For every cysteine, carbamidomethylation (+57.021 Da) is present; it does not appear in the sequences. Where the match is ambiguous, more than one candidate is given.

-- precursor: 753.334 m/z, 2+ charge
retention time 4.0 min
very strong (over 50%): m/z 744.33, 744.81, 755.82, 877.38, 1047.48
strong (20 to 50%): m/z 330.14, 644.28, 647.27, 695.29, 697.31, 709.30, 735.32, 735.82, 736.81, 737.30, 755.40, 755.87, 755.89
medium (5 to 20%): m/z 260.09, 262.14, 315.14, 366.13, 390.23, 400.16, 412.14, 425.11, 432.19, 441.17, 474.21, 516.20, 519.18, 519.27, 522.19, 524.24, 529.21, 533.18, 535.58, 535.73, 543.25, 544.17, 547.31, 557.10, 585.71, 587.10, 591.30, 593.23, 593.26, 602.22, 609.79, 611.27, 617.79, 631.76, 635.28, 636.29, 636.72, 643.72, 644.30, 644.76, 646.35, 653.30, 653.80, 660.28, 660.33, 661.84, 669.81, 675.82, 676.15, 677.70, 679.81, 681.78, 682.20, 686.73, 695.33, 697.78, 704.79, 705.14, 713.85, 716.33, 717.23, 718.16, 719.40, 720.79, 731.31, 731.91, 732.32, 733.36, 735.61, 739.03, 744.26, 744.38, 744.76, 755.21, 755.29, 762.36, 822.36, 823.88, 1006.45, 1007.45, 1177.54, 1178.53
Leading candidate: NSQEGIDNEEKDK
Posterior probability: 99%
Other candidates: -
Calculated mass: 1504.6641 Da | Explained intensity: 27% | Bond coverage: 8 of 12 | Order not fixed by the main ion series: N1-Q3, N8-E9, D12-K13
Annotated peaks:
| m/z | ion |
|---|---|
| 262.14 | y2+ |
| 390.23 | y3+ |
| 519.27 | y4+ |
| 762.36 | y6+ |
| 877.38 | y7+ |
| 1047.48 | y9+ |
| 524.24 | y9++ |
| 330.14 | b3+ |
| 516.20 | b5+ |
| 644.28 | y11-NH3++ |
| 441.17 | b4-H2O+ |
| 611.27 | b6-H2O+ |
| 744.33 | parent-H2O++ |
| 744.81 | parent-NH3++ |

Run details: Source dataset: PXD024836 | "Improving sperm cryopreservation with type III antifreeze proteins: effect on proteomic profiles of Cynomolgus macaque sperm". Recorded for this sample: organism: Macaca fascicularis; material: sperm. enzyme=trypsin. Analysis was carried out on timsTOF Pro.